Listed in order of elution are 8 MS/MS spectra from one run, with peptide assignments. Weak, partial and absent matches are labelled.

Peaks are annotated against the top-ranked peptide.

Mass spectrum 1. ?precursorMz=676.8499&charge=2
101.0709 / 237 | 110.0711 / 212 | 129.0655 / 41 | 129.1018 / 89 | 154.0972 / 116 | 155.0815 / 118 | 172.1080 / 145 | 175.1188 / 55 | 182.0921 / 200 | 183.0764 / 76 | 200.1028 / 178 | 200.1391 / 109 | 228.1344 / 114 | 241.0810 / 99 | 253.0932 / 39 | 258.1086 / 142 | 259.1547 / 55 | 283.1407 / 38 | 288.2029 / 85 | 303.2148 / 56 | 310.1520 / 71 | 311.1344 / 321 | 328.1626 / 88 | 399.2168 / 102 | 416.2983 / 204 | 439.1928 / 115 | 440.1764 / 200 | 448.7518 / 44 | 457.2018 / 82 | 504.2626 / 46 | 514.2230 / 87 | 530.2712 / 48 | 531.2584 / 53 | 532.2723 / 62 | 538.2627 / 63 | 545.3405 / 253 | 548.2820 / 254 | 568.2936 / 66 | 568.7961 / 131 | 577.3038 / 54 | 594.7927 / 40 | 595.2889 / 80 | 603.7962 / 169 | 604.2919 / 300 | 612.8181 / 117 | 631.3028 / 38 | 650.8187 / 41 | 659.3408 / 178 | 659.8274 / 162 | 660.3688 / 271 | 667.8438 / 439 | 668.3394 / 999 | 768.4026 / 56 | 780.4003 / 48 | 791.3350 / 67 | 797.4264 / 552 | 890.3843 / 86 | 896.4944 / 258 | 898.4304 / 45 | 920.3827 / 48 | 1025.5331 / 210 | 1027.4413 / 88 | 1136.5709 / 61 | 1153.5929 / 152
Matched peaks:
668.3394,precursor-NH3++
797.4264,y6+
667.8438,precursor-H2O++
311.1344,b3-NH3+
660.3688,y5+
896.4944,y7+
545.3405,y4+
101.0709,a1+
110.0711,imm(H)
1025.5331,y8+
416.2983,y3+
440.1764,b4-NH3+
182.0921,b2-H2O+
200.1028,b2+
603.7962,b10++
1153.5929,y9+
172.1080,a2+
258.1086,int. QE
568.7961,y9-NH3++
612.8181,y10++
439.1928,b4-H2O+
399.2168,y6++
129.1018,y1-H2O+
328.1626,b3+
457.2018,b4+
595.2889,b10-NH3++
183.0764,b2-NH3+
310.1520,b3-H2O+
791.3350,b7-NH3+
568.2936,y9-H2O++
538.2627,b5-H2O+
1136.5709,y9-NH3+
303.2148,y2+
577.3038,y9++
780.4003,y6-NH3+
920.3827,b8-NH3+
504.2626,y8-H2O++
448.7518,y7++
594.7927,b10-H2O++
253.0932,int. HD
Assignment: QAQEVHDELRK
How sure: 99%
Elemental formula: C56H93N19O20; Share of listed intensity explained: 74%; Cleavages seen: 10 of 10; From protein: Triosephosphate isomerase, cytosolic (CTIMC, P48491); Order not fixed by the main ion series: none

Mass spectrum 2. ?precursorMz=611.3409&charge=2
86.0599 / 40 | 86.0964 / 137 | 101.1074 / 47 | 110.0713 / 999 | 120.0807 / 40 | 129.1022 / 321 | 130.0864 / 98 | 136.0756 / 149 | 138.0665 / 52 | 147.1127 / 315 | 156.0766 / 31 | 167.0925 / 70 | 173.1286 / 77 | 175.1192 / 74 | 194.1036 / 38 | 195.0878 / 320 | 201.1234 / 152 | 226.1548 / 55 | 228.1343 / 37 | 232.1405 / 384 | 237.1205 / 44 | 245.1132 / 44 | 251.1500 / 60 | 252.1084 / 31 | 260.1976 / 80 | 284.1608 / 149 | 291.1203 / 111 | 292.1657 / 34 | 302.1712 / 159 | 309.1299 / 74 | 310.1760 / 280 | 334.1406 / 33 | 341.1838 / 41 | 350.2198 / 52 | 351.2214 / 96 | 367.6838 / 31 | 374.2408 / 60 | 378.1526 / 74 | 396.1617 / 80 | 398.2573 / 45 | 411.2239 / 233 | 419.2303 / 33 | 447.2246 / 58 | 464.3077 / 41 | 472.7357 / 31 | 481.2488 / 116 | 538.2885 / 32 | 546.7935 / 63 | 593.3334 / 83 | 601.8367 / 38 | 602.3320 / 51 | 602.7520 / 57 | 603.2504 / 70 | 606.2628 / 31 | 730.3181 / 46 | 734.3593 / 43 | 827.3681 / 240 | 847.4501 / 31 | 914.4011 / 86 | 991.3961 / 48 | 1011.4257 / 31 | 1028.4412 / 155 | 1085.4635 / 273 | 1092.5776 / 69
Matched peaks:
110.0713,imm(H)
129.1022,y1-H2O+
147.1127,y1+
86.0964,imm(L/I)
481.2488,b9++
130.0864,y1-NH3+
260.1976,y2+
1092.5776,y10+
546.7935,y10++
374.2408,y3+
226.1548,b2+
602.3320,precursor-NH3++
101.1074,a1+
734.3593,b7+
341.1838,b3+
601.8367,precursor-H2O++
538.2885,y10-NH3++
472.7357,b9-NH3++
847.4501,b8+
367.6838,b7++
606.2628,int. PDQGAH
Assignment: KPDQGAHINLK via the M+1 peak
How sure: 99%
Elemental formula: C53H89N17O16; Share of listed intensity explained: 39%; Cleavages seen: 7 of 10; From protein: Small ubiquitin-related modifier 2 (SUMO2, Q9FLP6); Order not fixed by the main ion series: Q4-H7

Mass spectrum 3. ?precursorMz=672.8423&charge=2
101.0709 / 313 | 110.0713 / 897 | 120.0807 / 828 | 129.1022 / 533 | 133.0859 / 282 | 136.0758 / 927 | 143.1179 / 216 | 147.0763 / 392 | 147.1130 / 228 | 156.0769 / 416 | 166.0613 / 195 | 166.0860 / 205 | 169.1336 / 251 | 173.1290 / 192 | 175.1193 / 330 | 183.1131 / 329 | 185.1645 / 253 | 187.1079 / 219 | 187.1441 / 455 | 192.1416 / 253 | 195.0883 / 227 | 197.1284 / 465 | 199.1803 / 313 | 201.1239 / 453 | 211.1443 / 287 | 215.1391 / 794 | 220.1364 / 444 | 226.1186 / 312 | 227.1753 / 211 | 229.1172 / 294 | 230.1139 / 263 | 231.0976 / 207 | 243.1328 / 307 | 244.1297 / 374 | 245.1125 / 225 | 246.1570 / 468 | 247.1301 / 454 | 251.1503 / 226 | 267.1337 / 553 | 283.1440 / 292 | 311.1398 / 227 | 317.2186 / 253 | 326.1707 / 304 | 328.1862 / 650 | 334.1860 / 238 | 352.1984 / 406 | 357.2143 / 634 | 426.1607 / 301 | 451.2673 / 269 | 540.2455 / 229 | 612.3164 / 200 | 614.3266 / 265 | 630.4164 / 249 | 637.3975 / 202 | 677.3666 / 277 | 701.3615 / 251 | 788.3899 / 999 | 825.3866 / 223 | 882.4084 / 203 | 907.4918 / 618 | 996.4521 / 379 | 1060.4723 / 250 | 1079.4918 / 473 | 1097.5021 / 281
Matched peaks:
788.3899,b9+
246.1570,y2+
175.1193,y1+
101.0709,a2+
614.3266,y6+
701.3615,y7+
Assignment: GALDSISSGPVDAR
How sure: 80%

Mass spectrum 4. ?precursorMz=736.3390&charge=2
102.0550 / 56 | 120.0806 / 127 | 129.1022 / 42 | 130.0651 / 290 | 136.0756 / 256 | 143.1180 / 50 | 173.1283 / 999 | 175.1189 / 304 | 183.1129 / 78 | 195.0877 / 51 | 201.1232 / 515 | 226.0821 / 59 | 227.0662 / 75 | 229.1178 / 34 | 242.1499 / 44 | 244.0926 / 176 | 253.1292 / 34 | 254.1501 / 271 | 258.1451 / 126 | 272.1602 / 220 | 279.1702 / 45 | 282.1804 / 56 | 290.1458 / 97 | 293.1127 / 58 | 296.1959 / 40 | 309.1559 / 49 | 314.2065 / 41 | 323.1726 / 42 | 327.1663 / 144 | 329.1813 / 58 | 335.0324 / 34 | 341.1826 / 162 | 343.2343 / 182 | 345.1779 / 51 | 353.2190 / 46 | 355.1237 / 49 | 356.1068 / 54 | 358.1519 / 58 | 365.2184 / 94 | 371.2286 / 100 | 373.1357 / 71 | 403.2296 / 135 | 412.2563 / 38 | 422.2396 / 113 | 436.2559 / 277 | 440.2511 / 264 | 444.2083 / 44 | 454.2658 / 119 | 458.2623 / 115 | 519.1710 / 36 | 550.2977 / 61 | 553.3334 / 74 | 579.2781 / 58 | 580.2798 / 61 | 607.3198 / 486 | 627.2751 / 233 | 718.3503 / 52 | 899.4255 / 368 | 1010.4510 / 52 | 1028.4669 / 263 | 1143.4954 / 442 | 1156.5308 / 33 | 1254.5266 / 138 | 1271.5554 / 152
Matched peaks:
173.1283,a2+
201.1232,b2+
607.3198,y5+
1143.4954,y9+
899.4255,y7+
175.1189,y1+
1028.4669,y8+
136.0756,imm(Y)
627.2751,y10-H2O++
244.0926,int. QD
1271.5554,y10+
1254.5266,y10-NH3+
403.2296,y3+
120.0806,imm(F)
290.1458,y2+
183.1129,b2-H2O+
373.1357,int. QDE
550.2977,y4+
329.1813,b3+
293.1127,int. EY
102.0550,imm(E)
718.3503,y6-H2O+
1010.4510,y8-H2O+
355.1237,int. QDE-H2O
242.1499,int. LQ
444.2083,b4+
229.1178,int. LD
Assignment: SLQDEYEGFLDR
How sure: 99%
Elemental formula: C64H94N16O24; Share of listed intensity explained: 60%; Cleavages seen: 9 of 11; Order not fixed by the main ion series: S1-L2, Y6-E7

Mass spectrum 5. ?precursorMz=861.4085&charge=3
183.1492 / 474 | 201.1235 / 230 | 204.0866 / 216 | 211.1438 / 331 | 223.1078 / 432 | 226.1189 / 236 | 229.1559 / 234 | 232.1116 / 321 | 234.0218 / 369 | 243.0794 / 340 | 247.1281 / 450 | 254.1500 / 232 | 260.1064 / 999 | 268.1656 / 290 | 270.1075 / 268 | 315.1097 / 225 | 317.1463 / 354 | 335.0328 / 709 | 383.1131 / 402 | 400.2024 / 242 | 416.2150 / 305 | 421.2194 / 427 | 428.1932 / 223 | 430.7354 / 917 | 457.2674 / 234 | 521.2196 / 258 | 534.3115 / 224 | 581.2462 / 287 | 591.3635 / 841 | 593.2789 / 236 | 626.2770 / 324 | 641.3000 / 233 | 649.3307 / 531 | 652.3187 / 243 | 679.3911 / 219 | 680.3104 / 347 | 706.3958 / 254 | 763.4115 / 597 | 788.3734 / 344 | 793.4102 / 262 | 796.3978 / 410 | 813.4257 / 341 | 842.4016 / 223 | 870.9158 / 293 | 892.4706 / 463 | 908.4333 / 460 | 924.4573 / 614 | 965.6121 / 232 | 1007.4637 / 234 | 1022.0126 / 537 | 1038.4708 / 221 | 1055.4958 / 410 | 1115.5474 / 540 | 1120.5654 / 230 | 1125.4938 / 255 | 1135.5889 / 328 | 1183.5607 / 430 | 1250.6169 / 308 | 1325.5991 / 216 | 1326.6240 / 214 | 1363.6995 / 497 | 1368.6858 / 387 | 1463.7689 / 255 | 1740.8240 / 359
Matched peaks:
1115.5474,b10+
247.1281,y2+
1368.6858,b13+
1740.8240,b16+
317.1463,b3+
416.2150,b4+
870.9158,b16++
457.2674,y4+
842.4016,y8+
Assignment: TSQVTVTFHNPGVQEDPAC(+57.02)GPLLD
How sure: 90%
Elemental formula: C111H172N30O39S; Share of listed intensity explained: 14%; Cleavages seen: 7 of 23; From protein: F17A17.37 protein (ATHA2-1, Q9SFB1); Order not fixed by the main ion series: T1-Q3, T5-N10, P11-V13, Q14-D16, P17-G20, P21-L22, L23-D24

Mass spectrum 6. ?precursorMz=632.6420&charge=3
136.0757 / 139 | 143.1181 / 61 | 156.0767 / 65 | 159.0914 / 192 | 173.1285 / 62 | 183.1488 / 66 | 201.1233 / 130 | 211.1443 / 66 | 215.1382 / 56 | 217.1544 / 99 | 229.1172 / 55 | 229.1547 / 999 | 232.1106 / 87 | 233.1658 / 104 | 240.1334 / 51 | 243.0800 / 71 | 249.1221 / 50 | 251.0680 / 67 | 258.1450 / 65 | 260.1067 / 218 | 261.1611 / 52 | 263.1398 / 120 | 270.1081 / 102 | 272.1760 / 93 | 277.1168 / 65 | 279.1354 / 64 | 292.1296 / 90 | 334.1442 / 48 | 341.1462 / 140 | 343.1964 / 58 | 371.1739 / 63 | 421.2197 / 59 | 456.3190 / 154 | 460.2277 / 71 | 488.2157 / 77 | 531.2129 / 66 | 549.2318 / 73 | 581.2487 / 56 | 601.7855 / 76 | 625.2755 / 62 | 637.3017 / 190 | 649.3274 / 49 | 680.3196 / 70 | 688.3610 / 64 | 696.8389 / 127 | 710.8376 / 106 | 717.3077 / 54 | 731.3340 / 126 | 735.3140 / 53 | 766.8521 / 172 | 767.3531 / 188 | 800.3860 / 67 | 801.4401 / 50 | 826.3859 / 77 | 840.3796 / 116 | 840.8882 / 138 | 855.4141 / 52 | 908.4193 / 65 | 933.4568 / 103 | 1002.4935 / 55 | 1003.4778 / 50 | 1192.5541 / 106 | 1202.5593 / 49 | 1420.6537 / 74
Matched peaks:
260.1067,b2+
767.3531,b14++ isotope
766.8521,b14++
840.8882,b15++ isotope
731.3340,b13++
840.3796,b15++
1192.5541,b10+
217.1544,y2+
232.1106,a2+
680.3196,b6+
908.4193,b8+
421.2197,y8++
581.2487,b5+
649.3274,y12-H2O++
Assignment: VC(+57.02)PSHVLDFHPGDAFVV
How sure: 99%
Elemental formula: C87H126N22O24S; Share of listed intensity explained: 24%; Cleavages seen: 9 of 16; Order not fixed by the main ion series: V1-C2, P3-H5, L7-D8, P11-D13

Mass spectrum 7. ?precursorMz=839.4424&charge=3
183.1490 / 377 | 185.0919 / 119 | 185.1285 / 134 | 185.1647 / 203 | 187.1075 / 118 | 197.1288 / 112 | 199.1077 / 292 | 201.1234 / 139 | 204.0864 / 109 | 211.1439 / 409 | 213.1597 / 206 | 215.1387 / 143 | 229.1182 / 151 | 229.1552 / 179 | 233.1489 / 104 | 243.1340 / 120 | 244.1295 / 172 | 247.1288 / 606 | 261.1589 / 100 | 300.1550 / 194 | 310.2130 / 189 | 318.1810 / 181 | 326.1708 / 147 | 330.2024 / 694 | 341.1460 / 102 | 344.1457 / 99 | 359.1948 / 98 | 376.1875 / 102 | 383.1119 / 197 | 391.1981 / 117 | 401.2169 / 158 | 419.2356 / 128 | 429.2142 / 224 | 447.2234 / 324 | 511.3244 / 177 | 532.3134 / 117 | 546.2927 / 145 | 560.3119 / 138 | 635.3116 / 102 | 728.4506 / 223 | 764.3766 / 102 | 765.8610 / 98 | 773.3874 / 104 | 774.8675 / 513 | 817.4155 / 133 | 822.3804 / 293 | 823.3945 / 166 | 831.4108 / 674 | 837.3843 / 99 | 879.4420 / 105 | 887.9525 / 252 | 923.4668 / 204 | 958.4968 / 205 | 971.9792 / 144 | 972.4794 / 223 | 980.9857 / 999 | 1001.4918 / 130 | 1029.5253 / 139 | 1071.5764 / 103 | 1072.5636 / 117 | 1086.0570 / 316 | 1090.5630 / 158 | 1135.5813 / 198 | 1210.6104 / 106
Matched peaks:
980.9857,b18++
831.4108,b15++
247.1288,y2+
774.8675,b14++
1086.0570,b20++
887.9525,b16++
972.4794,b18-NH3++
923.4668,b17++
1135.5813,b21++
300.1550,int. LAD
310.2130,int. PVL
1090.5630,b10+
229.1182,y2-H2O+
326.1708,int. DPL
971.9792,b18-H2O++
185.0919,b3-NH3++
879.4420,b16-NH3++
344.1457,int. LDD
765.8610,b14-H2O++
Assignment: KQEVHTNGPVLDDDILADPLVID
How sure: 45%
Not ruled out: KQEVHTNGPVLDDDIIADPLVID (45%)
I/L variants: identical fragment masses.

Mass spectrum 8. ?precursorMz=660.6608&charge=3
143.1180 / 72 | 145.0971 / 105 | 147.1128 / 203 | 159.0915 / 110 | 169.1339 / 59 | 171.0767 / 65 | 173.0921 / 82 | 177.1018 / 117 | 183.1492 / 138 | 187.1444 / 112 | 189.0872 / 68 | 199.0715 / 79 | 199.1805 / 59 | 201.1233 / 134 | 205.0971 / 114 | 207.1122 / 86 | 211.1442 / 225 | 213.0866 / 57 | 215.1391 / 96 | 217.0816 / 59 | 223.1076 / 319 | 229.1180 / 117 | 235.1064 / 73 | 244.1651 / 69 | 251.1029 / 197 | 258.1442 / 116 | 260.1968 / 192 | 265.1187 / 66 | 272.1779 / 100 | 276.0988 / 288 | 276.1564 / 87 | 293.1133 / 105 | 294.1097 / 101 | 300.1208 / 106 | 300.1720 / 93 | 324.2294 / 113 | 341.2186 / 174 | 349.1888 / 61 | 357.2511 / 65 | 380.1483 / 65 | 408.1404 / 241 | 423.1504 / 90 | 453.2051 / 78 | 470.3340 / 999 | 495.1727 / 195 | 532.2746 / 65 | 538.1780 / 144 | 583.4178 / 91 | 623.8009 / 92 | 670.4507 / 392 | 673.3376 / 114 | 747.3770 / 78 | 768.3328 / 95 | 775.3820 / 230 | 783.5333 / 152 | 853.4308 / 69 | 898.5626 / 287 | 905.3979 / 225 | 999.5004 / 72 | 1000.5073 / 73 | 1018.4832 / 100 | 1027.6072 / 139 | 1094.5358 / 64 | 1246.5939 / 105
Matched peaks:
775.3820,y13++
905.3979,y7+
147.1128,y1+
258.1442,y2-H2O+
673.3376,y11++
300.1208,b3-H2O+
1246.5939,y10+
1018.4832,y8+
768.3328,y6+
623.8009,y10++
276.1564,y2+
199.0715,b2-H2O+
453.2051,y7++
189.0872,a2+
217.0816,b2+
Assignment: ESTLGFVDLLHDDYVEK
How sure: 75%

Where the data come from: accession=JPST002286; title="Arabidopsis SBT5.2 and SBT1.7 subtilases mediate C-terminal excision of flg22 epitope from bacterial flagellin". Experimental condition: organism: Arabidopsis thaliana; strain: Columbia; material: leaf apoplastic fluid; genotype: wild type; extract: Lys-C/trypsin digest. The digesting enzyme was trypsin. Spectra were recorded on Q Exactive using HCD fragmentation.